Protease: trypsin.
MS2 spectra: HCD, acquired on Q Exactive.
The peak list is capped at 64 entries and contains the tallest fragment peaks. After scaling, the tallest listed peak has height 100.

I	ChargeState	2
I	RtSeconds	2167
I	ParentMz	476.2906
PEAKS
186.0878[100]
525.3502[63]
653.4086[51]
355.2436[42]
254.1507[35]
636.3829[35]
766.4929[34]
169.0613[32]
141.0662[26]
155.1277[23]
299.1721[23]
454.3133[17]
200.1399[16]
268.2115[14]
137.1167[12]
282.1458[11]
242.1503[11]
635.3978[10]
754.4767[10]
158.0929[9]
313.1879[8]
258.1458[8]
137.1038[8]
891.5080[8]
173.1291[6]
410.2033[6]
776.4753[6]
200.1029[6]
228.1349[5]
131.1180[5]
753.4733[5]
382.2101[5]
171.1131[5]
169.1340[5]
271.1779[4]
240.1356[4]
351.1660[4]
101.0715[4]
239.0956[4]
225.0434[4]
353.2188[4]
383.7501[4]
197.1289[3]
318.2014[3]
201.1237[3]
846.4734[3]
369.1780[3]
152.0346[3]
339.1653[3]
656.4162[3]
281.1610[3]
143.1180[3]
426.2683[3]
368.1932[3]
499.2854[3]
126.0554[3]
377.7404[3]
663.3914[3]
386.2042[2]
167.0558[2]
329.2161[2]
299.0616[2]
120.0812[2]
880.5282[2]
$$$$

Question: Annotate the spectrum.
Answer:
155.1277,y1
268.2115,y2
355.2436,y3
454.3133,y4
525.3502,y5
653.4086,y6
766.4929,y7
383.7501,y7++
880.5282,y8
186.0878,b2
299.1721,b3
137.1167,y1-H2O
635.3978,y6-H2O
636.3829,y6-NH3
318.2014,y6-H2O++
169.0613,b2-NH3
281.1610,b3-H2O
282.1458,b3-NH3
410.2033,b4-NH3
158.0929,a2
271.1779,a3
143.1180,internal-AV-CO
171.1131,internal-AV
173.1291,internal-SL-CO
200.1029,internal-QA
200.1399,internal-NI-CO
201.1237,internal-SL
228.1349,internal-NI
240.1356,internal-AVS-H2O
242.1503,internal-IQ
258.1458,internal-AVS
313.1879,internal-IQA
386.2042,internal-QAVS
101.0715,immonium Q

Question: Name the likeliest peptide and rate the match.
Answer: ANIQAVSLK[Label:13C(6)15N(2)] (prob. 0.99)